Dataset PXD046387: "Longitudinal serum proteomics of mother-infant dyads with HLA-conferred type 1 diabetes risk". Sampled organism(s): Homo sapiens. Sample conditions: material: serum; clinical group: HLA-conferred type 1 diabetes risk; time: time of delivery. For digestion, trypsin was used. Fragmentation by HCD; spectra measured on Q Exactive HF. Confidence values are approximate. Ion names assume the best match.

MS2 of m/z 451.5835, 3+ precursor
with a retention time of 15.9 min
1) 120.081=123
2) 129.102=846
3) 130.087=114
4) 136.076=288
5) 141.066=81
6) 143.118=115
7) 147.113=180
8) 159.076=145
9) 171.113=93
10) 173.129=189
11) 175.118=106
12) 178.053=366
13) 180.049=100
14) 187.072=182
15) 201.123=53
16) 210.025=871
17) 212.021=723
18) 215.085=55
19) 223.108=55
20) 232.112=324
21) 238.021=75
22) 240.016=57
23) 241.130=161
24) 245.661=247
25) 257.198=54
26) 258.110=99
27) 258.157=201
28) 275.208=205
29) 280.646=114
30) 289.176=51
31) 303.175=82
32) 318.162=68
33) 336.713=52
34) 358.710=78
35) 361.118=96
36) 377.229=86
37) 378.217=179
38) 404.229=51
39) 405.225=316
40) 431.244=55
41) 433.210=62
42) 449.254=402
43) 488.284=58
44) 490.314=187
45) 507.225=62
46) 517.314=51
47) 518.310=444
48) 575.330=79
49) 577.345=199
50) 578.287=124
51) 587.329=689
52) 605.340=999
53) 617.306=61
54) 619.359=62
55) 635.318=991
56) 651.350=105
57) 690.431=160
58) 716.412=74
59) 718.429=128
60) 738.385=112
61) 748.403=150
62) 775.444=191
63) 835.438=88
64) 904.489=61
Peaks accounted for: {"immonium F": 120.081, "y1-H2O": 129.102, "y1-NH3": 130.087, "internal-LG-CO": 143.118, "y1": 147.113, "internal-GE-CO": 159.076, "internal-LG": 171.113, "internal-IS-CO": 173.129, "internal-GE": 187.072, "internal-IS": 201.123, "internal-CK": 232.112, "b2-NH3": 241.130, "y2-H2O": 257.198, "internal-GEA": 258.110, "b2": 258.157, "y2": 275.208, "y5-H2O²⁺": 280.646, "b5²⁺": 303.175, "y6²⁺": 318.162, "internal-GEAC": 361.118, "a3": 377.229, "y3": 378.217, "b3": 405.225, "y4-H2O": 431.244, "y4": 449.254, "a4": 490.314, "b4": 518.310, "a5": 577.345, "b5-H2O": 587.329, "b5": 605.340, "y6-H2O": 617.306, "y6": 635.318, "a6": 690.431, "b6": 718.429, "y7": 748.403, "b7": 775.444, "y8": 835.438, "b8": 904.489}
Peptide call: TRFISLGEACKK (confidence 99%)
PTMs: none | Calculated mass: 1351.7282 Da | Share of listed intensity explained: 69% | Protein match: Complement C3 (C3, P01024) | Residues: 711-722 | Species: Homo sapiens | Measured neutral mass: 1351.729 Da | Residues the ladder does not order: T1-R2